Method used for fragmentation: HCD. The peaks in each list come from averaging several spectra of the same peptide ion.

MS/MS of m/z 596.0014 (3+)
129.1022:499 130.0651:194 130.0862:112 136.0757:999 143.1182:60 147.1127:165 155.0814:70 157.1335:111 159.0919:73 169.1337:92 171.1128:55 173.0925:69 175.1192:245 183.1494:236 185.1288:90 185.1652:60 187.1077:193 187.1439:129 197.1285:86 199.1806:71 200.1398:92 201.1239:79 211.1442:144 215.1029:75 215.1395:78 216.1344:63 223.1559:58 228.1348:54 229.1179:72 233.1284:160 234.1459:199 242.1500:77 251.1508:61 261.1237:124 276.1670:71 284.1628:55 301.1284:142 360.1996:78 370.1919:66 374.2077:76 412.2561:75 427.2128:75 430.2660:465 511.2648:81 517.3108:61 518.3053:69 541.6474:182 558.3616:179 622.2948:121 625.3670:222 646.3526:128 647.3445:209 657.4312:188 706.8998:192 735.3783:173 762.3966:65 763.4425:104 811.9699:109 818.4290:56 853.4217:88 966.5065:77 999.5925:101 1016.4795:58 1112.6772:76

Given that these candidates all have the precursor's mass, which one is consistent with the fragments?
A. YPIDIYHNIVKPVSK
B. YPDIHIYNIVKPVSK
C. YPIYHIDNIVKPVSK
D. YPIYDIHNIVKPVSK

C, YPIYHIDNIVKPVSK. Ion matches (b and y): 11 for A, 10 for B, 14 for C and 12 for D.

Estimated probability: 0.99
Ions assigned: 129.1022 [y1-H2O] | 130.0862 [y1-NH3] | 136.0757 [immonium Y] | 147.1127 [y1] | 169.1337 [int. PV-CO] | 183.1494 [int. PI-CO] | 187.1077 [int. VS] | 197.1285 [int. PV] | 200.1398 [int. NI-CO] | 201.1239 [int. ID-CO] | 211.1442 [int. PI] | 216.1344 [y2-H2O] | 223.1559 [int. HI-CO] | 228.1348 [int. NI] | 229.1179 [int. ID] | 233.1284 [a2] | 234.1459 [y2] | 251.1508 [int. HI] | 261.1237 [b2] | 284.1628 [int. PVS] | 301.1284 [int. YH] | 374.2077 [b3] | 412.2561 [y4-H2O] | 430.2660 [y4] | 511.2648 [int. PIYH] | 541.6474 [y14^3] | 558.3616 [y5] | 625.3670 [y11^2] | 657.4312 [y6] | 706.8998 [y12^2] | 763.4425 [y13^2] | 811.9699 [y14^2] | 999.5925 [y9] | 1016.4795 [b8] | 1112.6772 [y10]